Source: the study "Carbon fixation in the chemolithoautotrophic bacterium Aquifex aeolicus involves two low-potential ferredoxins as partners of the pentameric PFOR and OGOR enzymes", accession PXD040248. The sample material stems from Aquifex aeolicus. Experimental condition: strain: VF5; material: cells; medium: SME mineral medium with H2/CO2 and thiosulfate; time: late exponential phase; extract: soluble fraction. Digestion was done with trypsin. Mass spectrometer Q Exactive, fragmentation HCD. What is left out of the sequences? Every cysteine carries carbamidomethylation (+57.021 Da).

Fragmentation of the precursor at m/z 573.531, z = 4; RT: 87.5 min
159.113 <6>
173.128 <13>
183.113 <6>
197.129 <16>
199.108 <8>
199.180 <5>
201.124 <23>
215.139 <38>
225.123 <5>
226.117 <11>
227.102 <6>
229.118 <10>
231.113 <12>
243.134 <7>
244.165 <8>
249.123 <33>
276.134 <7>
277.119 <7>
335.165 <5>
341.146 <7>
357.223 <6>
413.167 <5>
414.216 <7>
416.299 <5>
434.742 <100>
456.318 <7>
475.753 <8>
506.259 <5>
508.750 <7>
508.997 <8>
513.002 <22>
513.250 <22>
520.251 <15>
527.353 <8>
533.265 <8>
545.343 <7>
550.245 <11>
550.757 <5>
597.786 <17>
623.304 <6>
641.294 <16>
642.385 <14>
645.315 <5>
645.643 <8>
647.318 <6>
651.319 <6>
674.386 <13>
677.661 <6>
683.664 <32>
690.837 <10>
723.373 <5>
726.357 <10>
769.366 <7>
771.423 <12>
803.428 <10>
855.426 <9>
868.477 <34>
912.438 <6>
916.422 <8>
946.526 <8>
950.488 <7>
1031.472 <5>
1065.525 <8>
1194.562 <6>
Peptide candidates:
1. ELPQDKEASVEDFEEERIK (confidence 99%)
Explained intensity: 34%
Backbone bonds with an ion: 13 of 18
Organism: Aquifex aeolicus
Stretches of unproven order: E1-L2, D5-E7, R17-K19
Fragment ions: 416.299 (y3); 545.343 (y4); 674.386 (y5); 803.428 (y6); 950.488 (y7); 475.753 (y7^2); 1065.525 (y8); 533.265 (y8^2); 1194.562 (y9); 597.786 (y9^2); 647.318 (y10^2); 690.837 (y11^2); 726.357 (y12^2); 912.438 (y15^2); 651.319 (y16^3); 683.664 (y17^3); 513.002 (y17^4); 243.134 (b2); 225.123 (b2-H2O); 215.139 (a2); 341.146 (int(PQD)); 513.250 (y17^4 M+1)